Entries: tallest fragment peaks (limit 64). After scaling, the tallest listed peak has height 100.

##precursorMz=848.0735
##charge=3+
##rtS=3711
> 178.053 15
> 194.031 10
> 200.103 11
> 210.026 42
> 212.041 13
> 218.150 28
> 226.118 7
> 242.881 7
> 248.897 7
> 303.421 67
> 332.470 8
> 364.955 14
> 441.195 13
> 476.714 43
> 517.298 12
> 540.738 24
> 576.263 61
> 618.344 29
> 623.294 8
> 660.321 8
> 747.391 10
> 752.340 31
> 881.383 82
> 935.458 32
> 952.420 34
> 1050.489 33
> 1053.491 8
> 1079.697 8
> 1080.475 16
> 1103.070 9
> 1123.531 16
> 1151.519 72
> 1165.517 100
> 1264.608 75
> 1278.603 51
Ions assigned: 200.103 = int(AQ) | 218.150 = y2 | 441.195 = b7^2+ | 476.714 = b8^2+ | 517.298 = y5 | 540.738 = b9^2+ | 576.263 = b10^2+ | 618.344 = y6 | 623.294 = b5 | 747.391 = y7 | 752.340 = b6 | 881.383 = b7 | 935.458 = y9 | 952.420 = b8 | 1050.489 = y10 | 1080.475 = b9 | 1151.519 = b10 | 1165.517 = y11 | 1264.608 = b11 | 1278.603 = y12
Matches: {"RAMTYEEAQALIDDSTETGEIAK": 0.99}
Modified residues: none; Share of listed intensity explained: 76%; Cleavages seen: 14 of 22; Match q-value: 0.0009; Source protein: Exosome complex exonuclease RRP44 (Dvir\GJ23805, B4LXN5); Taxon: Drosophila virilis

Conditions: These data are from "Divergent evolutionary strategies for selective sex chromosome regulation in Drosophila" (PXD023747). The sample originates from Drosophila virilis. Sample conditions: treatment: FLAG-only control pull-down; extract: anti-FLAG affinity purification, on-bead tryptic digest. Peptides were generated by digestion with trypsin. Setup: Q Exactive HF, HCD.